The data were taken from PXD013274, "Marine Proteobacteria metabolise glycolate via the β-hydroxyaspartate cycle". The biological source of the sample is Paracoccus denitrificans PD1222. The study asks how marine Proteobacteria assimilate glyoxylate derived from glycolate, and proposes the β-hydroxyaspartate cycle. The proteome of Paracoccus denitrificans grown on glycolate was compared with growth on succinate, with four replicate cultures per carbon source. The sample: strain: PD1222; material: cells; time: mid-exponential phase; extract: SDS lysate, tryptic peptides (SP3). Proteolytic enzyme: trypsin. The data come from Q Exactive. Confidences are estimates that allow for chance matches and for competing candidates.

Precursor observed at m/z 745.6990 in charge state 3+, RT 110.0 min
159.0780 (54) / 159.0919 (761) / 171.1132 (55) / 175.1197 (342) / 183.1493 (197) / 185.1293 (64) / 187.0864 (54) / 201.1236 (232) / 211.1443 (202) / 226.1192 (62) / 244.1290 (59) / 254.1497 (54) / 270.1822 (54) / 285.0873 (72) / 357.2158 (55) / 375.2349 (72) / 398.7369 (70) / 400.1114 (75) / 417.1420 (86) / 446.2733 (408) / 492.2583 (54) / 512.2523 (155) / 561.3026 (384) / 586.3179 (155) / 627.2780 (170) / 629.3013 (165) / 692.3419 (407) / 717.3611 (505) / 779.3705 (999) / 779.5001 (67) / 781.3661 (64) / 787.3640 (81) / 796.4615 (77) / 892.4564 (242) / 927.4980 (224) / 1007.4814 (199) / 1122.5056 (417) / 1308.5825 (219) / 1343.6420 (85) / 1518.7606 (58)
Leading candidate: DKLSAAMPLWDDLSMDATVR
P(correct): 99%
Lower-ranked matches: none
Modifications: none; Monoisotopic mass: 2234.0711 Da; Precursor mass error: +1.8 ppm; Explained intensity: 86%; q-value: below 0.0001; Order not shown by the fragments: D1-K2, S4-A6, P8-L9, T18-V19
Fragment ions:
- 779.37: y7
- 159.09: imm W
- 717.36: b7
- 1122.51: y10
- 446.27: y4
- 692.34: y6
- 561.30: y5
- 175.12: y1
- 892.46: y8
- 201.12: int(LS)
- 927.50: b9
- 1308.58: y11
- 211.14: int(PL)
- 1007.48: y9
- 183.15: int(PL-CO)
- 627.28: int(PLWDD)
- 586.32: b6
- 512.25: int(PLWD)
- 417.14: int(WDD)
- 1343.64: b12
- 375.23: y3
- 226.12: b2-H2O
- 244.13: b2
- 357.22: b3
- 159.08: int(SA)